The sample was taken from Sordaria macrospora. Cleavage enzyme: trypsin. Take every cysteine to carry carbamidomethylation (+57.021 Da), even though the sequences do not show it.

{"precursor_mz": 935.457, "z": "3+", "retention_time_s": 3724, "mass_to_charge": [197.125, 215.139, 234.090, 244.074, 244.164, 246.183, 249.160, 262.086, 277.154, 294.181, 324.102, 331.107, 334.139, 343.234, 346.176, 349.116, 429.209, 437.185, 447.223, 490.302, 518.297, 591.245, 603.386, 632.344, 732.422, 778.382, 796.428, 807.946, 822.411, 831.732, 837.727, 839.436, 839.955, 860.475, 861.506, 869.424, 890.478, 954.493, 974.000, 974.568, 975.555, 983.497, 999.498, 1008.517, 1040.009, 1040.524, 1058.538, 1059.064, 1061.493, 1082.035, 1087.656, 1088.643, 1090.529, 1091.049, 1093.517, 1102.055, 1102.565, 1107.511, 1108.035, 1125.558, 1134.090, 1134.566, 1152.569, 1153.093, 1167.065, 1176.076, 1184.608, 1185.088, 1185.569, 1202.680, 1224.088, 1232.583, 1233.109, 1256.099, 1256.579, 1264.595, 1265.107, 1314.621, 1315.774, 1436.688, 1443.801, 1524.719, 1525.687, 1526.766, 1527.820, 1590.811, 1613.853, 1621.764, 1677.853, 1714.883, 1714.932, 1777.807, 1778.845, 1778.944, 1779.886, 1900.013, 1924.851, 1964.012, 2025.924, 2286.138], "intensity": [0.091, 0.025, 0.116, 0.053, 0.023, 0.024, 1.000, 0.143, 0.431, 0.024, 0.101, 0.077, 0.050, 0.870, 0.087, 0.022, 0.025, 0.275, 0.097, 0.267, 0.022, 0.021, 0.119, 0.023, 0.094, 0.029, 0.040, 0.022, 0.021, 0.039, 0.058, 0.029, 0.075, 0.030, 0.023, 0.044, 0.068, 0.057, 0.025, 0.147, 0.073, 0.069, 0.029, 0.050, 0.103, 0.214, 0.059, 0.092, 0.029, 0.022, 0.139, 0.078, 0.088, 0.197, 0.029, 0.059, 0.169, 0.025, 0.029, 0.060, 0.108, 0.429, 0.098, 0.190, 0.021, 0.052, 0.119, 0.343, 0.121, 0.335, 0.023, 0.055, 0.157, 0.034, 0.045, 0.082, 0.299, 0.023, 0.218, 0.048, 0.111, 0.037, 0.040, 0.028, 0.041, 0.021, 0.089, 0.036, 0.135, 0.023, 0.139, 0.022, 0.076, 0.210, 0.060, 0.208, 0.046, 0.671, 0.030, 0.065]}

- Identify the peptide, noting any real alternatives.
  LYCTSTDGQTSM(ox)QLDINKELFPVK
Est. probability: 99%

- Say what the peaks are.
  int. CT-CO 234.090
int. CT-H2O 244.074
y2 246.183
a2 249.160
int. CT 262.086
b2 277.154
int. YC 324.102
int. CTS-H2O 331.107
y3 343.234
int. CTS 349.116
b3 437.185
y4 490.302
int. KELF 518.297
y5 603.386
y6 732.422
y14^2 839.436
y17-NH3^2 974.000
y8 974.568
y18^2 1040.009
y19-NH3^2 1082.035
y9 1087.656
y19^2 1090.529
y20-NH3^2 1125.558
y21-NH3^2 1176.076
y21^2 1184.608
y10 1202.680
y22-NH3^2 1256.099
y22^2 1264.595
y11 1315.774
y12 1443.801
y15-CH4SO 1714.932
y15 1778.944
y17-CH4SO 1900.013
y17 1964.012

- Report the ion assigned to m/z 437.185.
  m/z 437.185 is identified as b3, representing the first 3 residues (LYC), charge 1+.